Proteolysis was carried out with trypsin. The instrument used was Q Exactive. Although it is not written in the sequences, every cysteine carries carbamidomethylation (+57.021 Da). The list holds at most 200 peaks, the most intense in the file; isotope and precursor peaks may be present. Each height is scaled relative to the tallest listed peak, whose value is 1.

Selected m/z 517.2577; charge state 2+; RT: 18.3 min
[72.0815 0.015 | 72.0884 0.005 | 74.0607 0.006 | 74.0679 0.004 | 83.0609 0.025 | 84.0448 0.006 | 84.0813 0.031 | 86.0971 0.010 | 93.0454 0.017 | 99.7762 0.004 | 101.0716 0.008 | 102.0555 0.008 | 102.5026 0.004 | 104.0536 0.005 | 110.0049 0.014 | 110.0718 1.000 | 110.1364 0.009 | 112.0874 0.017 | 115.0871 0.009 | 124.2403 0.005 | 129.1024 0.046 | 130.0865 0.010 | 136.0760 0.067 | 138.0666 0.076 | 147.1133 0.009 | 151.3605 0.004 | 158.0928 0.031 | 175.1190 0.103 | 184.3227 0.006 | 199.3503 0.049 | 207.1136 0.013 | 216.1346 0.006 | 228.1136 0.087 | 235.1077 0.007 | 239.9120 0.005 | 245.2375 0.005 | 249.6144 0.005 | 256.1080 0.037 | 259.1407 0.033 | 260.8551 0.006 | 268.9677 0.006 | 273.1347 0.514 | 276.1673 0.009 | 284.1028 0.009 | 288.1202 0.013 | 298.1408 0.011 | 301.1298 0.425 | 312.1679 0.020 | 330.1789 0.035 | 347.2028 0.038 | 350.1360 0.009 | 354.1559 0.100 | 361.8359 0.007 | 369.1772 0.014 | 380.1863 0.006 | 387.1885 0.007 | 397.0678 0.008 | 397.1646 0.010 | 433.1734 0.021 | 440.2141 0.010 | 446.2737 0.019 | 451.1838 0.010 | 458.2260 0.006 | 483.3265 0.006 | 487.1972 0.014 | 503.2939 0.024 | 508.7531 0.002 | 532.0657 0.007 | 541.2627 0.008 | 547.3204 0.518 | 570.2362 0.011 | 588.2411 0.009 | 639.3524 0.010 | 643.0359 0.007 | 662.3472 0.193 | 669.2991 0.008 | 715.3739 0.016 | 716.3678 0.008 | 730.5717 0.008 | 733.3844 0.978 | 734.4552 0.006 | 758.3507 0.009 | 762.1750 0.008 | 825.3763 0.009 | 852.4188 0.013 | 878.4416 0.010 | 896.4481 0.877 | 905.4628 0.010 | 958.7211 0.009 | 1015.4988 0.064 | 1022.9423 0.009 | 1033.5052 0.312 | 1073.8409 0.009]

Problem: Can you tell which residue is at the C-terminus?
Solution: Arginine, R.

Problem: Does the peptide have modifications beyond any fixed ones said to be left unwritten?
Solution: No, none.

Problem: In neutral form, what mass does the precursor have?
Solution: That works out to 1032.501 Da: (m/z − 1.00728) × 2.

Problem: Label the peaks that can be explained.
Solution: y1 +R (175.1190), y2 +T (276.1673), y3 +A (347.2028), y4 +V (446.2737), y5 +T (547.3204), y6 +D (662.3472), y7 +A (733.3844), y8 +Y (896.4481), b2 +HY (301.1298), b4 +AD (487.1972), b5 +T (588.2411), b7 +VA (758.3507), y1-NH3 (158.0928), y2-NH3 (259.1407), y3-NH3 (330.1789), y7-H2O (715.3739), y8-H2O (878.4416), y8-NH3++ (440.2141), b3-H2O (354.1559), b5-H2O (570.2362), b6-H2O (669.2991), a2 (273.1347), prec (1033.5052), int. YA-CO (207.1136), int. YA (235.1077), int. ADT (288.1202), int. YAD (350.1360), int. ADTV (387.1885), int. YADT (451.1838), imm. V (72.0815), imm. T (74.0607), imm. H (110.0718), imm. R-NH3 (112.0874), imm. Y (136.0760)

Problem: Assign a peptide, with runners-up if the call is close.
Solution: HYADTVATR - near certain